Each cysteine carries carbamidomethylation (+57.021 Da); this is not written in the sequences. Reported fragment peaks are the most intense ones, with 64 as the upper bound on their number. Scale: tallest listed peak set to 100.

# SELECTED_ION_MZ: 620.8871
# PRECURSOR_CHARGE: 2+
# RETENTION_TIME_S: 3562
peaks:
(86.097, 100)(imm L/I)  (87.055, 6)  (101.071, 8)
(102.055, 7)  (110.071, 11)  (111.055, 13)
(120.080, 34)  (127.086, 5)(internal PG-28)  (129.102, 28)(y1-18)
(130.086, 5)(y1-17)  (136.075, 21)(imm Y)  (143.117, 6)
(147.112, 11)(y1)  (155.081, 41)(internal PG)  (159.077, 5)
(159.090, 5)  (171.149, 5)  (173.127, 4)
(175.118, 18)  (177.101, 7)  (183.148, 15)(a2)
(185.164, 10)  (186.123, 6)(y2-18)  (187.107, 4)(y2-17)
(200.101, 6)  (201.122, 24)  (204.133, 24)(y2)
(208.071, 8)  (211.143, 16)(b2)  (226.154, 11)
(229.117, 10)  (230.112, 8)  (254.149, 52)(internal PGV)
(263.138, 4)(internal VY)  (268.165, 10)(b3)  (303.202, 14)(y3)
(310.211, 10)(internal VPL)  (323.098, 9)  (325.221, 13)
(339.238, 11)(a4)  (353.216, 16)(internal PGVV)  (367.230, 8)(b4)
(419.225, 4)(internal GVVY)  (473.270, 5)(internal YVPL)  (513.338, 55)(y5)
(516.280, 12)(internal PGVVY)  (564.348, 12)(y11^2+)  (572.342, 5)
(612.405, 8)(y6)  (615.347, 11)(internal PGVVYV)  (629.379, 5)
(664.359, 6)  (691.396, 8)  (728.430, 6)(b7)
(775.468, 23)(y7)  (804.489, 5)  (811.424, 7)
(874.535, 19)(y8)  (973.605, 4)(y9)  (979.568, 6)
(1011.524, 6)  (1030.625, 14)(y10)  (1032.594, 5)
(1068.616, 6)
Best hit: IPGVVYVPLVGK - confident, 99%
Modified residues: none
Mass error: +0.4 ppm
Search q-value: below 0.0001
Protein match: Uncharacterized protein (PTTT1_LOCUS19567, A0A8J9SKN0)
Location: 43-54
Protein's organism: Phaeodactylum tricornutum
Order not shown by the fragments: P8-L9

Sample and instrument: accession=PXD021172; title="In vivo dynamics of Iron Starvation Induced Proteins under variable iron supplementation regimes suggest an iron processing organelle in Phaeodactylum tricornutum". Sample source (organism): Phaeodactylum tricornutum. Experimental condition: material: cells. Peptides were generated by digestion with trypsin. Instrument of acquisition: Q Exactive Plus.